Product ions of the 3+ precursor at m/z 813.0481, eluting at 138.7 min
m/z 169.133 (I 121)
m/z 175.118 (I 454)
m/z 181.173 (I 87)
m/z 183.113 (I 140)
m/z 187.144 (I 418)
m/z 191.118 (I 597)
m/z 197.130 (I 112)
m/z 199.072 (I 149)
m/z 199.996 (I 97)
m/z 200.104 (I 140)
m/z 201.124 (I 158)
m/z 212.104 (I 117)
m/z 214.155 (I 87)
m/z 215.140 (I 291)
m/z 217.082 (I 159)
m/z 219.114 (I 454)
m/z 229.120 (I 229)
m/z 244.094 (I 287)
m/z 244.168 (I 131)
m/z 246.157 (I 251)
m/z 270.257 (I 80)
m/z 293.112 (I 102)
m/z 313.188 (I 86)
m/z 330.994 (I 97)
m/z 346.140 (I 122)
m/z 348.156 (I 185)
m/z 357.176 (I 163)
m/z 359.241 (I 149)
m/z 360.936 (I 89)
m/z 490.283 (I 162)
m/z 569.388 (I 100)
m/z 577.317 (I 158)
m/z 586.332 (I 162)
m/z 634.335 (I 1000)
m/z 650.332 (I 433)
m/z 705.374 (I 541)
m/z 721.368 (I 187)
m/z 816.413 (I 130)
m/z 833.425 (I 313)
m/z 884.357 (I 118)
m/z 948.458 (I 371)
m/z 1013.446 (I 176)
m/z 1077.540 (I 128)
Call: AFEYNM[Oxidation]QIFSELDQAGSMLAR (prob. 99%)
Mods: oxidation on M6
Monoisotopic mass: 2436.1090 Da
Intensity explained: 66%
Protein: Heme oxygenase 2 (Hmox2, O70252)
Position in protein: 225-245
Order not fixed by the main ion series: A1-F2, Y4-I8, F9-L12
Peak annotations: 634.335 y6, 191.118 a2, 705.374 y7, 219.114 b2, 175.118 y1, 948.458 y9, 833.425 y8, 244.094 int DQ, 246.157 y2, 229.120 int LD, 348.156 b3, 1013.446 b8, 357.176 int LDQ, 490.283 y4, 217.082 int SE, 577.317 y5, 201.124 int LD-CO, 359.241 y3, 199.072 int SE-H2O, 200.104 int QA, 816.413 y8-NH3, 293.112 int EY

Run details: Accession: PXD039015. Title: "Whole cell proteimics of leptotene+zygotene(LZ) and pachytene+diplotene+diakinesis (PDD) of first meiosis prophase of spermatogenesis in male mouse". The origin of the sample is Mus musculus. Proteins were cut into peptides with trypsin. MS2 spectra: HCD, acquired on Q Exactive Plus.